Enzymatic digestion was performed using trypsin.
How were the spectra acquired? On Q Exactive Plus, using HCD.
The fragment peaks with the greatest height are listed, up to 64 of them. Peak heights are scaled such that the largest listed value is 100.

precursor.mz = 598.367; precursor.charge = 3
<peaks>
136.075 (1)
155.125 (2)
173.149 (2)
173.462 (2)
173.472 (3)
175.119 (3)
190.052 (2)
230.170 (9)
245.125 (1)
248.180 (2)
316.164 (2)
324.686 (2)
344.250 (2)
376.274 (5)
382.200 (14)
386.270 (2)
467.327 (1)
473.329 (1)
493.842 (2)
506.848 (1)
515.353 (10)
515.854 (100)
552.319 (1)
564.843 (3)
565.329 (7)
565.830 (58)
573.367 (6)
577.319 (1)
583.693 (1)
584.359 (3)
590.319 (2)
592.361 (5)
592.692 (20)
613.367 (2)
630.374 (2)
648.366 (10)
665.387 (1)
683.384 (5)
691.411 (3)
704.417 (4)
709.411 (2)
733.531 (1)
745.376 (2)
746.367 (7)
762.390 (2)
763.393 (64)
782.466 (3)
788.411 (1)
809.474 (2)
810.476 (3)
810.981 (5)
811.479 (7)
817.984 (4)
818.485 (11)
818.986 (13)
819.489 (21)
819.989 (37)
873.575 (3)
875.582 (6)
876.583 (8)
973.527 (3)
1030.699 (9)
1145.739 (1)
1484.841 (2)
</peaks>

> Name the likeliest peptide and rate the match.
[+229.1629]-RFDDPTVK[+229.1629]K[+229.1629] (0.99)

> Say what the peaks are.
y1 at 376.274 | y2 at 733.531 | y4++ at 467.327 | y5 at 1030.699 | y5++ at 515.854 | y6++ at 573.367 | y8++ at 704.417 | b1 at 386.270 | b3 at 648.366 | b3++ at 324.686 | b4 at 763.393 | b4++ at 382.200 | b8++ at 709.411 | y5-H2O++ at 506.848 | b4-H2O at 745.376 | b4-NH3 at 746.367 | parent-H2O+++ at 592.361 | parent-NH3+++ at 592.692 | tag ion at 230.170

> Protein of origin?
Ribosome-associated molecular chaperone SSB1 (SSB1, G0SCU5, Chaetomium thermophilum), residues 80 to 88.